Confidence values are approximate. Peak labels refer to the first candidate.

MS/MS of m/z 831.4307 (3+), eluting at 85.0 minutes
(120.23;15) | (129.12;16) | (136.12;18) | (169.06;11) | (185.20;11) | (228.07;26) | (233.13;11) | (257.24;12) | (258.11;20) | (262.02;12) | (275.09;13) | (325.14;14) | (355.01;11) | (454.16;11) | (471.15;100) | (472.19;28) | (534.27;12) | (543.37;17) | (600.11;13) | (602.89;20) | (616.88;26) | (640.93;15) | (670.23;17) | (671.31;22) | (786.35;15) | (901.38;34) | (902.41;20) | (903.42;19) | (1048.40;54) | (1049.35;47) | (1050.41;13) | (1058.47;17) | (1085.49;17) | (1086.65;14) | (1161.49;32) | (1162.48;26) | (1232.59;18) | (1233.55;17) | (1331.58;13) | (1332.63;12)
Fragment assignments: y4 471.15, y9 1048.40, y8 901.38, y10 1161.49, y4+i 472.19, b12^2 616.88, y10+i 1162.48, b2 228.07, y6 671.31, y8+i 902.41, y2-NH3 258.11, b12 1232.59, b11 1085.49, b11^2 543.37, b7 670.23, y1-H2O or y2-H2O^2 129.12, y7 786.35, b11+i 1086.65, b13 1331.58, y2 275.09, b13+i 1332.63, b11-H2O^2 534.27, b4-NH3 355.01, y4-NH3 454.16
Leading candidate: INSGGKLPNFGFVIFDDAEPVQK
ID confidence: very strong, 99%
Lower-ranked matches: none in contention
Mods: none; Matched intensity: 68%; Bond coverage: 11 of 22; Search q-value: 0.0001; Protein: Ras GTPase-activating protein-binding protein 1 isoform X1 (g3bp1.S, A0A8J0UMJ8); Residues: 407-429; Species: Xenopus laevis

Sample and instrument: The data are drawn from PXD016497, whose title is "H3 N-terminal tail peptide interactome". Species sampled: Xenopus laevis. Recorded for this sample: material: egg extract; extract: biotinylated H3.3 N-terminal tail peptide pull-down, streptavidin beads. Cleaved with trypsin. The peptide ions were fragmented by HCD; the mass spectrometer was Orbitrap Fusion. Fragment m/z values are accurate only to about 0.5.